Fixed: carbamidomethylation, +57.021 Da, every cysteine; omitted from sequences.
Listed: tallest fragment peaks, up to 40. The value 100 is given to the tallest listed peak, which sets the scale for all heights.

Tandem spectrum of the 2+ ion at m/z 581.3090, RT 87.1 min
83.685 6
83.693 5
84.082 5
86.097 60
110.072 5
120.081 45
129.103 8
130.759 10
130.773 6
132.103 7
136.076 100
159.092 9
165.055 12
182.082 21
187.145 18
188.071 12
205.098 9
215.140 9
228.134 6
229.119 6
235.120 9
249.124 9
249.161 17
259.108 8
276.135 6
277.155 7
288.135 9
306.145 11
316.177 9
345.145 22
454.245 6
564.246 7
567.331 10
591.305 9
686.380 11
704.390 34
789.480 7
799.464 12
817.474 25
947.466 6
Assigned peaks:
y1+: 182.082
y2+: 345.145
b2+: 235.120
b5+: 591.305
b6+: 704.390
b7+: 817.474
b3-H2O+: 316.177
b6-H2O+: 686.380
b7-H2O+: 799.464
a7+: 789.480
int(IY-CO): 249.161
int(IY): 277.155
int(PVWA): 454.245
int(PVWAL): 567.331
Imm-L/I: 86.097
Imm-H: 110.072
Imm-Y: 136.076
Imm-W: 159.092
Candidate: HPVWALIYY
Posterior probability: 0.99
Calculated mass: 1160.6019 Da | Matched intensity: 63% | Protein: Nuclear pore complex protein Nup93 (NUP93, Q8N1F7)

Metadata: Sample organism: Homo sapiens. The analysis was done without digesting the sample with a protease. Spectrometer: Q Exactive HF.